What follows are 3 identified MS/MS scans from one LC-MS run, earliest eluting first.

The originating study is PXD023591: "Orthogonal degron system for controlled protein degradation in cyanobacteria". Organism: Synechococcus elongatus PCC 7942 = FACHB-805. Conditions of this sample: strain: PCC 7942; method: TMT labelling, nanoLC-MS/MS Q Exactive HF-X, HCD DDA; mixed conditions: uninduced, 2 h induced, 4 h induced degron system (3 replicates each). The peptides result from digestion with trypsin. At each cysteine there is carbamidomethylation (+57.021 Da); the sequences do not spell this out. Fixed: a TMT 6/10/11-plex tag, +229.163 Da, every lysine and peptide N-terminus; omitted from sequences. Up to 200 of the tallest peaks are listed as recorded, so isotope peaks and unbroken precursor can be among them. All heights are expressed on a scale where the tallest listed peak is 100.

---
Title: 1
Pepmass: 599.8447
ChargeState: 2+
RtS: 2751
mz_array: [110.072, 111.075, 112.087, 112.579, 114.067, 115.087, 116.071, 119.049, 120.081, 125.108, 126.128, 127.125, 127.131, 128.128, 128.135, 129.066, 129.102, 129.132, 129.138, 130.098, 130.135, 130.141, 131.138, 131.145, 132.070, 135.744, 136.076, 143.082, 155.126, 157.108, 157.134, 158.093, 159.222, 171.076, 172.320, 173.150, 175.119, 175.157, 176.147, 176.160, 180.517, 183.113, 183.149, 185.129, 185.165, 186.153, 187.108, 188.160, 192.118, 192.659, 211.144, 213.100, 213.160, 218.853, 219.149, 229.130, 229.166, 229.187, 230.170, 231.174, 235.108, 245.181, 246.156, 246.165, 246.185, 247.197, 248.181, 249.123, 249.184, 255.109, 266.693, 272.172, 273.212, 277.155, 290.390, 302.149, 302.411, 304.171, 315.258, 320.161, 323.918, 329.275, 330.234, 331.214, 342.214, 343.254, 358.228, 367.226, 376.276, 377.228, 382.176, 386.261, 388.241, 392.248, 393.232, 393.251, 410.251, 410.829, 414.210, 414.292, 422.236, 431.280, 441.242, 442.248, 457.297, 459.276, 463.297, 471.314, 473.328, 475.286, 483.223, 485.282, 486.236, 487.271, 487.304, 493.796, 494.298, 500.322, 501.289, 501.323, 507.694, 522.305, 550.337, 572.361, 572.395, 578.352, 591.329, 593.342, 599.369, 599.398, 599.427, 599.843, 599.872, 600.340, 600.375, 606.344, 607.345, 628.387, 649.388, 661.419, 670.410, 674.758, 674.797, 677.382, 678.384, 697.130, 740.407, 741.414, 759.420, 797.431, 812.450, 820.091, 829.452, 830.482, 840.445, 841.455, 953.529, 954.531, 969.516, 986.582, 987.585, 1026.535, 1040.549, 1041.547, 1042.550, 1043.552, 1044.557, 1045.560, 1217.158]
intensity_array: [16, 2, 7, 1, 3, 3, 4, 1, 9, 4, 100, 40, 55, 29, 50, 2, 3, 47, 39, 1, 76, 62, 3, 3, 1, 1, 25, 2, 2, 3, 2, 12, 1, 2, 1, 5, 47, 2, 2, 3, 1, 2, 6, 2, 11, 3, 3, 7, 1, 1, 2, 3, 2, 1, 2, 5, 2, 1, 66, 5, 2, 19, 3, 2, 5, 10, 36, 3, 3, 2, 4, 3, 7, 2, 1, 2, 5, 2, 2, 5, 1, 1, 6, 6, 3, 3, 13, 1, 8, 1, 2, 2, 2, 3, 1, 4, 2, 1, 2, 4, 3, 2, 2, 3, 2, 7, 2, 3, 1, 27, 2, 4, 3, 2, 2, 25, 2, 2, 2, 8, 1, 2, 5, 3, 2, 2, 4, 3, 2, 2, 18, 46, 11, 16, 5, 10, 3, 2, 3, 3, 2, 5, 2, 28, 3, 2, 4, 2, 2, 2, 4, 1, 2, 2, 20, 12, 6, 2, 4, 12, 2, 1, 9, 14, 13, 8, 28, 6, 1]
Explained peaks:
Imm-R-17 112.087
Imm-F 120.081
reporter ion 126.128
reporter ion 127.125
reporter ion 127.131
reporter ion 128.128
reporter ion 128.135
reporter ion 129.132
reporter ion 129.138
reporter ion 130.135
reporter ion 130.141
reporter ion 131.138
reporter ion 131.145
Imm-Y 136.076
y1-18 157.108
y1-17 158.093
y1 175.119
y2-17 229.130
intact tag 230.170
intact tag M+1 231.174
y2 246.156
int(TFA-18) 302.149
int(TFA) 320.161
a1 330.234
y3-17 342.214
b1 358.228
int(FAY) 382.176
a2 431.280
b2-17 442.248
b2 459.276
int(TFAY) 483.223
y4 522.305
a3 578.352
precursor-17^2+ 591.329
y5 593.342
precursor^2+ 599.843
precursor^2+ M+1 600.340
b3 606.344
b3 M+1 607.345
a4 649.388
b4 677.382
b4 M+1 678.384
y6 740.407
y6 M+1 741.414
a5 812.450
b5 840.445
b5 M+1 841.455
b6 953.529
b6 M+1 954.531
Putative peptide: QTFAYLAR
Estimated confidence: 0.99
PTMs: only the fixed ones
Elemental formula: C53[13C]4H88N13[15N]O14
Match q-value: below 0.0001
Protein: DUF1400 domain-containing protein (Synpcc7942_0391, Q31R96)
Order not fixed by the main ion series: none

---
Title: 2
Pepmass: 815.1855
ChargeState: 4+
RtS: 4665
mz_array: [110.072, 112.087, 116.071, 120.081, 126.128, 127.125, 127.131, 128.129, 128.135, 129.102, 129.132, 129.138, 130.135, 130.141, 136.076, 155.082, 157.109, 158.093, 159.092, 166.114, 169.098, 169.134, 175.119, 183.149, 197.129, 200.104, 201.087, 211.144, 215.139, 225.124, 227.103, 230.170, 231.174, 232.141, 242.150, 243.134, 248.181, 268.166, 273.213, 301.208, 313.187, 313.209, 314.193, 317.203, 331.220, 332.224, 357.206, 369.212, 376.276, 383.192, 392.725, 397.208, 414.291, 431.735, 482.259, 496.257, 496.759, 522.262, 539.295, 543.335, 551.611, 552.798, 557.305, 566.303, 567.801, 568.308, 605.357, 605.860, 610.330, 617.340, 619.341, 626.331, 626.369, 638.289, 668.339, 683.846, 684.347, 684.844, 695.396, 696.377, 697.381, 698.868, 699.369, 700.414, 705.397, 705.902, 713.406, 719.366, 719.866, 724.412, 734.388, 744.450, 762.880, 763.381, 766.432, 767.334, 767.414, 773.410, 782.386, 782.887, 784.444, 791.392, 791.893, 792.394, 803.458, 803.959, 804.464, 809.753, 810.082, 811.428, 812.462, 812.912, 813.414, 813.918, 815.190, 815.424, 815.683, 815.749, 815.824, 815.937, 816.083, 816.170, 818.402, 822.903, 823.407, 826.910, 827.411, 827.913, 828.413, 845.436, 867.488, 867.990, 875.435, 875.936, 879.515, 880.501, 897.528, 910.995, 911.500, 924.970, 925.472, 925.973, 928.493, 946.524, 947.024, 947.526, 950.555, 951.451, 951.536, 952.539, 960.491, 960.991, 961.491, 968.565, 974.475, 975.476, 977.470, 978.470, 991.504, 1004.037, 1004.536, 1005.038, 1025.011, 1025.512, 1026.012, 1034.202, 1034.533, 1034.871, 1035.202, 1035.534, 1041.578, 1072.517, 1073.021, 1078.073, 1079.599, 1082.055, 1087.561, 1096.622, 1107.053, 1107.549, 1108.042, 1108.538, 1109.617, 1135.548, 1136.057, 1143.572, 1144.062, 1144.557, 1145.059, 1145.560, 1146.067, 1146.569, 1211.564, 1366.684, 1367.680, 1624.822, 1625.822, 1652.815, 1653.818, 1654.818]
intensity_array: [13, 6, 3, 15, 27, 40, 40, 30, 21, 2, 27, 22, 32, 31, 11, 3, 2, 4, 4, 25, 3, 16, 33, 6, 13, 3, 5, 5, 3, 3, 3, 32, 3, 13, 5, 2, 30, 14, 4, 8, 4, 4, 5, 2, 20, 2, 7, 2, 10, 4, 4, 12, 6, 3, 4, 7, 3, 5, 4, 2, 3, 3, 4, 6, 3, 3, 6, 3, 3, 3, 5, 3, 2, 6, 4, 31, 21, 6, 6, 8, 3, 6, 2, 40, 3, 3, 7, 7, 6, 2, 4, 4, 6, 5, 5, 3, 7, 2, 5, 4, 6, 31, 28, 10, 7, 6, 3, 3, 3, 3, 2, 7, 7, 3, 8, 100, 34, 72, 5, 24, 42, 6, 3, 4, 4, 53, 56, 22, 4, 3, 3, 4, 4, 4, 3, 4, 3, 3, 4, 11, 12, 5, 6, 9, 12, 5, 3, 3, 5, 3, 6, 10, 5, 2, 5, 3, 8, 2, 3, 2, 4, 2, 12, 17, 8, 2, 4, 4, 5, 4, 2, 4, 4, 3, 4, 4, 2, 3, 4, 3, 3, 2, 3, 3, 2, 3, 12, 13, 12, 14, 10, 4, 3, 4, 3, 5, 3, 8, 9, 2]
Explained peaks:
Imm-R-17 112.087
Imm-F 120.081
reporter ion 126.128
reporter ion 127.125
reporter ion 127.131
reporter ion 128.129
reporter ion 128.135
reporter ion 129.132
reporter ion 129.138
reporter ion 130.135
reporter ion 130.141
Imm-Y 136.076
y1-18 157.109
y1-17 158.093
y2^2+ 166.114
int(AP) 169.098
int(PV-28) 169.134
y1 175.119
int(PI-28) 183.149
int(PV) 197.129
int(QA) 200.104
int(AE) 201.087
int(PI) 211.144
int(PE) 227.103
intact tag 230.170
intact tag M+1 231.174
int(LQ) 242.150
y4-18^2+ 243.134
int(APV) 268.166
int(LQA) 313.187
y2-18 313.209
y2-17 314.193
b1 317.203
y2 331.220
y2 M+1 332.224
y6^2+ 357.206
int(PIGD) 383.192
y7^2+ 392.725
int(PVAE) 397.208
b5^2+ 431.735
b6^2+ 496.257
b6^2+ M+1 496.759
int(PIGDR) 539.295
b7^2+ 552.798
y11^2+ 605.357
y11^2+ M+1 605.860
b3-17 619.341
b8^2+ 626.331
b9^2+ 683.846
b9^2+ M+1 684.347
b9^2+ M+2 684.844
y6-18 695.396
y6-17 696.377
y6-17 M+1 697.381
y13^2+ 705.397
y13^2+ M+1 705.902
y6 713.406
b10^2+ 719.366
b10^2+ M+1 719.866
b11^2+ 762.880
b11^2+ M+1 763.381
y7-18 766.432
y7-17 767.414
b12-18^2+ 782.386
b12-18^2+ M+1 782.887
y7 784.444
b12^2+ 791.392
b12^2+ M+1 791.893
b12^2+ M+2 792.394
y15^2+ 803.458
y15^2+ M+1 803.959
y15^2+ M+2 804.464
precursor^4+ 815.190
b13-17^2+ 818.402
b13^2+ 826.910
b13^2+ M+1 827.411
b13^2+ M+2 827.913
b13^2+ M+3 828.413
b5-17 845.436
y17^2+ 867.488
y17^2+ M+1 867.990
b14^2+ 875.435
b14^2+ M+1 875.936
y8-18 879.515
y8-17 880.501
y8 897.528
y18^2+ 910.995
y18^2+ M+1 911.500
b15^2+ 924.970
b15^2+ M+1 925.472
b15^2+ M+2 925.973
y19^2+ 946.524
y19^2+ M+1 947.024
y19^2+ M+2 947.526
y9-18 950.555
y9-17 951.536
y9-17 M+1 952.539
b16^2+ 960.491
b16^2+ M+1 960.991
b16^2+ M+2 961.491
y9 968.565
b6-17 974.475
b6-17 M+1 975.476
b6 991.504
y20^2+ 1004.037
y20^2+ M+1 1004.536
y20^2+ M+2 1005.038
b17^2+ 1025.011
b17^2+ M+1 1025.512
b17^2+ M+2 1026.012
y10-17 1079.599
b7-17 1087.561
y10 1096.622
b9 1366.684
b9 M+1 1367.680
a13 1624.822
a13 M+1 1625.822
b13 1652.815
b13 M+1 1653.818
b13 M+2 1654.818
Putative peptide: SYRPEELFDASGAPVAELQAIAPIGDRR
Estimated confidence: 0.99
PTMs: only the fixed ones
Elemental formula: C141[13C]4H230N39[15N]O45
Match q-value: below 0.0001
Protein: Probable phosphoketolase (Synpcc7942_2080, Q31LF9)
Order not fixed by the main ion series: Y2-E5, P23-D26

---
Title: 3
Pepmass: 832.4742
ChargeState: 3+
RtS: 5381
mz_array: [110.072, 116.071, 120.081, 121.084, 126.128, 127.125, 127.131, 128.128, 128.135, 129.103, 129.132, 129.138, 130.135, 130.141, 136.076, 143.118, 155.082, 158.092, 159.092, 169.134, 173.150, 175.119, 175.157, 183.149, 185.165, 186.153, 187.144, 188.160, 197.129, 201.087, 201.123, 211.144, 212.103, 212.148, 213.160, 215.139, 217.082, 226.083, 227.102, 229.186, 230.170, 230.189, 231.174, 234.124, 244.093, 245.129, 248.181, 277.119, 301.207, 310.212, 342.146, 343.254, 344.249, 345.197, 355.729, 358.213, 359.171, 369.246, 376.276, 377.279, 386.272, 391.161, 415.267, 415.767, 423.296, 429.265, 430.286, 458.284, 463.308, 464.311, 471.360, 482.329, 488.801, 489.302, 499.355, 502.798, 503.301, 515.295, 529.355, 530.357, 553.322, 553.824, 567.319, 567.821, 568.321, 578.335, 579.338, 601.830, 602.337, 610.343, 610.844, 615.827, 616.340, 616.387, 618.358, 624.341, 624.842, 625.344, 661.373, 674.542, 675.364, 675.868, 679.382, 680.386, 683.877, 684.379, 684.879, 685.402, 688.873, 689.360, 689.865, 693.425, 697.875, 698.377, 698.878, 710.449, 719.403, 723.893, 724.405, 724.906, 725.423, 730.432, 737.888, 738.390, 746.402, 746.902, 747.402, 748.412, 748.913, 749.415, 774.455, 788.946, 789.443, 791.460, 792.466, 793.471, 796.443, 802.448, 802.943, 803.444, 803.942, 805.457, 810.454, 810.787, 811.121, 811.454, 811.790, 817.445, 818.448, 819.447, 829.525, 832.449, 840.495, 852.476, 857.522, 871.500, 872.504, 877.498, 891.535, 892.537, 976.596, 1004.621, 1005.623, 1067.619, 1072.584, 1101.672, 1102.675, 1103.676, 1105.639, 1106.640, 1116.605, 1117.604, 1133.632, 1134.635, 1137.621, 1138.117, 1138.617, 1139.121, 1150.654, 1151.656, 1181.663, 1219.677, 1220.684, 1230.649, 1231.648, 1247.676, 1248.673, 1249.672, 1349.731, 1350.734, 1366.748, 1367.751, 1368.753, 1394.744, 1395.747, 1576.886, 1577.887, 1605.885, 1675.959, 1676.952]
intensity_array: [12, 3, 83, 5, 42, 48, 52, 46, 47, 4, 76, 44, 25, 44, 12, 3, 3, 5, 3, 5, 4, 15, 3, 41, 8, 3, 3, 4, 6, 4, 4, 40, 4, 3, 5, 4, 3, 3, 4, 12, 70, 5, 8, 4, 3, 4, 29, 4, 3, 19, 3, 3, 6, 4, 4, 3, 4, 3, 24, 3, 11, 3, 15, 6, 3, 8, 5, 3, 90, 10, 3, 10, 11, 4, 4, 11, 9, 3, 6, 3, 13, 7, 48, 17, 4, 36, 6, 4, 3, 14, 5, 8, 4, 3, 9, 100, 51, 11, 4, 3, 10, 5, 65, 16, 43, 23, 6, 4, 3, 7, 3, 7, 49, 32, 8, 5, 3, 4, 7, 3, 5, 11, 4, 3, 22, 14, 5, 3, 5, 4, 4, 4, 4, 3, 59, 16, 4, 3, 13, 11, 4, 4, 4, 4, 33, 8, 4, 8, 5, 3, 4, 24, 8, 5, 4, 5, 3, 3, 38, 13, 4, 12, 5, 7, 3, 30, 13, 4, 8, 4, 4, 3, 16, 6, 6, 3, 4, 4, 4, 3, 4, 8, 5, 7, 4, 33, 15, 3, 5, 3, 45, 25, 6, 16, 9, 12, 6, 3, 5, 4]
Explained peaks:
Imm-F 120.081
Imm-F M+1 121.084
reporter ion 126.128
reporter ion 127.125
reporter ion 127.131
reporter ion 128.128
reporter ion 128.135
reporter ion 129.132
reporter ion 129.138
reporter ion 130.135
reporter ion 130.141
int(LP-28) 183.149
int(IV-28) 185.165
int(LT-28) 187.144
int(LT-18) 197.129
int(LP) 211.144
int(PN) 212.103
int(LP) M+1 212.148
int(IV) 213.160
int(LT) 215.139
int(TD) 217.082
int(EN-18) 226.083
intact tag 230.170
intact tag M+1 231.174
int(EN) 244.093
int(FP) 245.129
int(FE) 277.119
int(PIV) 310.212
b4^2+ 355.729
int(FPI) 358.213
int(PNF) 359.171
y1 376.276
y1 M+1 377.279
b1 386.272
int(FEN) 391.161
int(PIVL) 423.296
b5^2+ 429.265
y2 463.308
y2 M+1 464.311
a2 471.360
b2-17 482.329
b2 499.355
b6^2+ 502.798
b6^2+ M+1 503.301
b7^2+ 567.319
b7^2+ M+1 567.821
b7^2+ M+2 568.321
y3 578.335
y3 M+1 579.338
b8-17^2+ 615.827
b8^2+ 624.341
b8^2+ M+1 624.842
b8^2+ M+2 625.344
y4-18 661.373
y4 679.382
y4 M+1 680.386
b9-18^2+ 688.873
b9-17^2+ 689.360
b9-17^2+ M+1 689.865
b4-17 693.425
b9^2+ 697.875
b9^2+ M+1 698.377
b9^2+ M+2 698.878
b4 710.449
b10-17^2+ 737.888
b10-17^2+ M+1 738.390
b10^2+ 746.402
b10^2+ M+1 746.902
b10^2+ M+2 747.402
y5-18 774.455
y5 792.466
y5 M+1 793.471
b11^2+ 802.943
b11^2+ M+1 803.444
b11^2+ M+2 803.942
a5 829.525
b5-17 840.495
b12^2+ 852.476
b5 857.522
y6 891.535
y6 M+1 892.537
y7 1004.621
y7 M+1 1005.623
y8 1101.672
y8 M+1 1102.675
y8 M+2 1103.676
a7 1105.639
a7 M+1 1106.640
b7-17 1116.605
b7-17 M+1 1117.604
b7 1133.632
b7 M+1 1134.635
a8 1219.677
a8 M+1 1220.684
b8-17 1230.649
b8-17 M+1 1231.648
b8 1247.676
b8 M+1 1248.673
b8 M+2 1249.672
a9 1366.748
a9 M+1 1367.751
a9 M+2 1368.753
b9 1394.744
b9 M+1 1395.747
Putative peptide: RLPNFFENFPIVLTDSK
Estimated confidence: 0.99
PTMs: only the fixed ones
Elemental formula: C112[13C]8H185N25[15N]2O30
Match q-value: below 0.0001
Protein: Photosystem II CP47 reaction center protein (psbB, P31094)
Order not fixed by the main ion series: P3-N4